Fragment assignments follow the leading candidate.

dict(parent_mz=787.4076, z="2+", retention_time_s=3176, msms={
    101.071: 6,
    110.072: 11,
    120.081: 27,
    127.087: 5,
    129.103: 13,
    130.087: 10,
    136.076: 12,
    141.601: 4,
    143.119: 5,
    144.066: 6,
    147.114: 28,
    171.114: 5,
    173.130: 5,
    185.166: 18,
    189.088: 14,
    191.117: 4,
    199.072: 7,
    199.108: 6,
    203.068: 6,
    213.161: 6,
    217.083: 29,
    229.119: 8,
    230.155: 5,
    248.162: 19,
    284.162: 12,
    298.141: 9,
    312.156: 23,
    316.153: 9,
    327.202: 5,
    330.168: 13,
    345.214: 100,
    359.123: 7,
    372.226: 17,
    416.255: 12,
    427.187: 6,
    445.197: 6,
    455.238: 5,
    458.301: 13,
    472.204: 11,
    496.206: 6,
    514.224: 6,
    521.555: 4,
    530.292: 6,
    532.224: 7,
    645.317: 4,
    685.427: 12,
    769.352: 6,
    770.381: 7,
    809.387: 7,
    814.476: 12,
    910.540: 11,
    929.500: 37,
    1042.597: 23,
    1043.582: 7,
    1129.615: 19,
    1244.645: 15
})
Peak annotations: 147.114 (y1) | 248.162 (y2) | 345.214 (y3) | 458.301 (y4) | 685.427 (y7) | 814.476 (y8) | 929.500 (y9) | 1042.597 (y10) | 1129.615 (y11) | 1244.645 (y12) | 217.083 (b2) | 330.168 (b3) | 445.197 (b4) | 532.224 (b5) | 645.317 (b6) | 129.103 (y1-H2O) | 130.087 (y1-NH3) | 230.155 (y2-H2O) | 327.202 (y3-H2O) | 199.072 (b2-H2O) | 312.156 (b3-H2O) | 427.187 (b4-H2O) | 514.224 (b5-H2O) | 189.088 (a2) | 143.119 (int GI-CO) | 171.114 (int GI) | 199.108 (int PT) | 203.068 (int DS) | 229.119 (int LD) | 298.141 (int LDS-H2O) | 316.153 (int LDS) | 359.123 (int DEGG)
Top candidate: DTLDSIDEGGIIPTK 99%
PTMs: none
Chemical formula: C67H112N16O27
Calculated mass: 1572.7883 Da
Precursor mass error: +7.9 ppm
Share of listed intensity explained: 69%
Cleavages seen: 11 of 14
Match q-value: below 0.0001
Protein: tRNA N6-adenosine threonylcarbamoyltransferase, mitochondrial (QRI7, P43122)
Protein positions: 67-81
Protein's organism: Saccharomyces cerevisiae
Neutral mass: 1572.801 Da

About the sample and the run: Sampled organism(s): Saccharomyces cerevisiae. Experimental condition: material: mitochondria; genotype: wild type; method: Orbitrap Exploris 480, DDA positive mode. Protein digestion was performed with trypsin. Ion dissociation was performed by HCD.